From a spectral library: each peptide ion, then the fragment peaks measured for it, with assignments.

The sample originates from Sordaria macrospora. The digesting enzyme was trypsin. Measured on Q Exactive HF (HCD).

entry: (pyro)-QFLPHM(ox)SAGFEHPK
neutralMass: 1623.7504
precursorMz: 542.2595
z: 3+
mz_array: [119.050, 120.081, 129.103, 130.087, 136.076, 141.066, 147.113, 159.078, 166.061, 175.120, 177.103, 187.072, 201.123, 207.125, 221.104, 226.155, 231.114, 235.120, 244.166, 249.160, 259.107, 267.109, 345.210, 381.226, 382.155, 443.203, 451.179, 469.189, 471.200, 484.276, 510.268, 620.338, 657.333, 714.357, 767.412, 785.391, 840.376, 872.422, 955.458, 1019.470]
intensity_array: [6.14, 86.91, 30.18, 14.14, 53.32, 9.77, 20.53, 18.10, 23.63, 5.36, 11.36, 20.21, 5.23, 14.87, 10.45, 21.20, 42.72, 78.22, 100.00, 15.01, 10.00, 13.73, 10.54, 16.72, 6.37, 11.40, 5.89, 13.17, 24.93, 6.43, 14.55, 10.13, 10.53, 41.92, 5.77, 5.53, 12.23, 16.66, 16.11, 9.89]
label: [null, "imm. F", "y1-H2O", "y1-NH3", null, "internal SA-H2O", "y1", "internal SA", null, null, null, null, null, "internal PH-CO", null, "y2-H2O", "a2", "internal PH", "y2", null, "b2", "internal EH", null, "y3", "internal PHM(ox)", null, null, "internal PHM(ox)S", "internal GFEH", null, "y4", null, "y5", "y6", null, "y7", "b7", "y8", "y9-CH4SO", "y9"]
Confidence: high, 99%

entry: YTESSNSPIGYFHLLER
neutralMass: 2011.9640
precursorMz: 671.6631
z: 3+
mz_array: [175.119, 183.150, 192.102, 199.183, 202.084, 203.103, 211.145, 224.525, 228.136, 230.081, 231.098, 237.124, 247.107, 257.211, 265.119, 289.115, 304.165, 376.148, 417.247, 487.179, 530.329, 563.323, 667.387, 677.401, 814.456, 958.481, 977.526, 990.475, 1034.543, 1118.067, 1147.623, 1244.678, 1246.670, 1332.702]
intensity_array: [24.23, 27.05, 79.59, 6.14, 24.90, 10.03, 7.97, 7.42, 8.67, 25.44, 6.99, 60.60, 51.37, 5.63, 20.48, 7.82, 5.92, 7.65, 24.88, 9.16, 26.76, 8.74, 39.92, 6.16, 37.55, 10.48, 11.28, 10.23, 100.00, 6.01, 22.74, 71.09, 9.79, 7.21]
label: ["y1", "internal PI-CO", null, null, "internal SN", "internal TE-CO", "internal PI", null, null, null, "internal TE", "a2", "b2-H2O", null, "b2", "internal SSN", "y2", "b3-H2O", "y3", null, "y4", null, "y5", null, "y6", null, "y7", null, "y8", null, "y9", "y10", null, null]
Confidence: high, 99%

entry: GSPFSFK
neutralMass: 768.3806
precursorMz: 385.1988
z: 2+
mz_array: [55.316, 60.045, 63.523, 69.046, 70.030, 70.066, 70.070, 84.082, 86.097, 88.017, 99.056, 99.823, 101.161, 117.067, 120.082, 129.103, 130.086, 136.076, 145.061, 147.113, 175.119, 196.108, 207.113, 217.134, 218.986, 224.805, 235.108, 245.129, 276.171, 294.182, 305.085, 305.120, 313.171, 314.149, 332.160, 381.214, 451.233, 528.285, 625.338]
intensity_array: [2.23, 10.32, 2.36, 20.80, 1.99, 100.00, 3.50, 24.56, 27.98, 2.48, 33.52, 2.34, 2.43, 41.97, 21.04, 31.88, 17.70, 3.43, 29.83, 34.25, 11.21, 5.27, 10.68, 36.16, 2.25, 2.25, 5.31, 17.94, 2.94, 23.91, 8.02, 2.44, 12.61, 5.07, 21.26, 37.26, 4.88, 34.33, 16.69]
label: [null, "imm. S", null, null, null, "imm. P", null, "imm. K-NH3", null, null, null, null, null, "a2", "imm. F", "y1-H2O", "y1-NH3", null, "b2", "y1", null, null, "internal FS-CO", "internal PF-CO", null, null, "internal FS", "internal PF", "y2-H2O", "y2", null, null, "y5++", "internal SPF-H2O", "internal SPF", "y3", null, "y4", "y5"]
Confidence: high, 99%

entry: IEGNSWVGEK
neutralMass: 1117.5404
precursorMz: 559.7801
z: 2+
mz_array: [84.045, 84.081, 86.097, 102.056, 108.825, 113.619, 119.923, 119.933, 129.102, 136.076, 147.113, 159.091, 215.140, 243.133, 305.076, 305.109, 333.176, 432.246, 481.530, 543.029, 554.584, 705.356, 876.422, 1005.454, 1067.840]
intensity_array: [3.66, 5.86, 100.00, 4.46, 2.89, 2.87, 2.99, 3.12, 5.50, 4.88, 6.46, 3.57, 46.26, 16.28, 3.31, 3.54, 19.14, 12.90, 2.74, 2.90, 2.64, 3.52, 25.20, 11.94, 3.15]
label: ["imm. E-H2O", "imm. K-NH3", "imm. L/I", "imm. E", null, null, null, null, "y1-H2O", null, "y1", "imm. W", "a2", "b2", null, null, "y3", "y4", null, null, null, "y6", "y8", "y9", null]
Confidence: high, 99%

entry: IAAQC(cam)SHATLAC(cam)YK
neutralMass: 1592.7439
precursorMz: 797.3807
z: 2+
mz_array: [113.103, 129.102, 133.043, 136.076, 144.394, 147.113, 157.134, 185.129, 200.103, 215.893, 239.974, 258.535, 273.192, 305.082, 310.177, 345.154, 378.924, 441.864, 470.208, 518.066, 541.245, 741.336, 755.372, 806.757, 826.421, 986.301, 1050.504, 1210.520]
intensity_array: [15.54, 28.00, 15.97, 56.74, 15.73, 33.89, 61.52, 100.00, 23.45, 16.55, 15.86, 14.76, 20.06, 19.37, 61.04, 16.88, 14.53, 16.47, 35.40, 16.69, 15.69, 16.33, 19.70, 14.76, 49.58, 17.03, 17.63, 28.93]
label: [null, "y1-H2O", "imm. C(cam)", "imm. Y", null, "y1", "a2", "b2", "internal AQ", null, null, null, null, null, "y2", null, null, null, "y3", null, "y4", null, "y6", null, "y7", null, "y9", null]
Confidence: high, 99%

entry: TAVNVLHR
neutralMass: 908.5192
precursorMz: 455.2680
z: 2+
mz_array: [69.654, 72.082, 74.061, 83.767, 85.416, 86.097, 93.009, 101.072, 110.072, 120.422, 129.103, 145.097, 151.999, 173.093, 175.120, 178.059, 196.804, 214.119, 255.304, 266.929, 284.938, 295.152, 312.178, 360.913, 378.925, 386.204, 425.262, 503.593, 523.081, 524.328, 638.376, 737.440]
intensity_array: [6.51, 60.16, 21.14, 6.49, 5.83, 13.34, 6.26, 11.14, 7.22, 6.61, 10.07, 98.97, 5.87, 100.00, 51.03, 5.38, 6.57, 13.23, 6.48, 22.14, 6.17, 9.11, 24.46, 49.44, 44.87, 9.64, 40.67, 7.03, 7.45, 27.76, 73.24, 38.87]
label: [null, "imm. V", "a1", null, null, "imm. L/I", null, null, "imm. H", null, null, "a2", null, "b2", "y1", null, null, "internal VN", null, null, null, "y2-NH3", "y2", null, null, "b4", "y3", null, null, "y4", "y5", "y6"]
Confidence: high, 99%